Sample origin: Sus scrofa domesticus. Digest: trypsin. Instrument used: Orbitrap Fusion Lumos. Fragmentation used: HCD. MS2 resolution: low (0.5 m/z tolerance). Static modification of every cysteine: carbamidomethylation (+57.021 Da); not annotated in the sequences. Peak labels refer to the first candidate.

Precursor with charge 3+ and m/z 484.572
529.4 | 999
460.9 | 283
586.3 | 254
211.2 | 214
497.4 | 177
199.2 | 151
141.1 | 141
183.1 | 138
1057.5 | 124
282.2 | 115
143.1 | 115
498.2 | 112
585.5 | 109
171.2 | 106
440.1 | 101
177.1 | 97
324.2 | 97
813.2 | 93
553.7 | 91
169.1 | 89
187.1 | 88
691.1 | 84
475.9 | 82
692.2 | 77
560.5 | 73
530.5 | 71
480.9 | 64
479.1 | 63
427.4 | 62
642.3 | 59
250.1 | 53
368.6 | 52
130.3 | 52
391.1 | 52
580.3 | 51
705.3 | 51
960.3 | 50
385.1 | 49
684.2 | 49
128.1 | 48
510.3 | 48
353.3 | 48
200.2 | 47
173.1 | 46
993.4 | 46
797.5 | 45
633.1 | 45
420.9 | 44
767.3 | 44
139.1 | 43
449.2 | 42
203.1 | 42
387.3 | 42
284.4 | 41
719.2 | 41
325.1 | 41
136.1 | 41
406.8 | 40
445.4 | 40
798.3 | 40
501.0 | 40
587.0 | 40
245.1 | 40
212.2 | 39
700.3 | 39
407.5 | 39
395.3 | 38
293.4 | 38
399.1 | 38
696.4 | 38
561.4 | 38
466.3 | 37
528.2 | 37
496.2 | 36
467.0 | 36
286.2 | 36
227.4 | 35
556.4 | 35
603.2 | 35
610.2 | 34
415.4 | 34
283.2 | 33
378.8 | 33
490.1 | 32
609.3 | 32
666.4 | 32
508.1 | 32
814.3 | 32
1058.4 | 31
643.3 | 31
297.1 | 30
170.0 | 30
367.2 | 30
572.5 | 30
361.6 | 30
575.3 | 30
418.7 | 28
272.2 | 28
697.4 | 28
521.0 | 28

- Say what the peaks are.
  y8^2: 529.4
a2: 141.1
y8: 1057.5
b3: 282.2
y6: 813.2
b2: 169.1
y11^2: 691.1
y3: 387.3
b4: 395.3
y2: 286.2
y6 13C: 814.3
y8 13C: 1058.4

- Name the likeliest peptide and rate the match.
  APLIPM(ox)EHCTTR(+10)
Confidence: probable, 90%
Other possibilities: APLIP(ox)MEHCTTR(+10) (unlikely, 5%)
Same sequence; the site is what is uncertain.

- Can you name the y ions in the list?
  y2, y3, y6, y8 and y11.